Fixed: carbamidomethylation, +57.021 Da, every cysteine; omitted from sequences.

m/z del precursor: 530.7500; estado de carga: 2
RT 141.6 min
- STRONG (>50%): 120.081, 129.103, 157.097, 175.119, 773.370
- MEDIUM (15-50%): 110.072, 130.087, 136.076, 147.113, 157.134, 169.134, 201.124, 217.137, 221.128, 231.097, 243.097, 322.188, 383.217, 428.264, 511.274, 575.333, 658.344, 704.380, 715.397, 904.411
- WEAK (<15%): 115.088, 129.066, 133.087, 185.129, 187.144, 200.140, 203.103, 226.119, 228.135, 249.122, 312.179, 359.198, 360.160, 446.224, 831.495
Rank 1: [Carbamyl]-LMDFQAHR (90%)
Modified residues: carbamylation on the N-terminus | Mass error: -6.2 ppm | Bonds covered: 7 of 7 | Protein: Rho GTPase-activating protein 17 (ARHGAP17, Q68EM7) | Organism: Homo sapiens | Precursor neutral mass: 1059.485 Da | Stretches of unproven order: none
Ions assigned: 110.072 is imm. H, 120.081 is imm. F, 129.103 is a1, 157.097 is b1, 175.119 is y1, 312.179 is y2, 383.217 is y3, 511.274 is y4, 658.344 is y5, 773.370 is y6, 904.411 is y7

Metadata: Sample species: Homo sapiens. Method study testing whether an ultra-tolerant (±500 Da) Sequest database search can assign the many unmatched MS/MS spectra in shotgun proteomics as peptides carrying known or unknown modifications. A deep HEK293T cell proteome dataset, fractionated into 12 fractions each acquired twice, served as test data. Sample conditions: strain: HEK293T; material: cells; method: Q Exactive, data-dependent MS/MS. The peptides come from proteins digested with trypsin. Spectra were acquired by HCD fragmentation.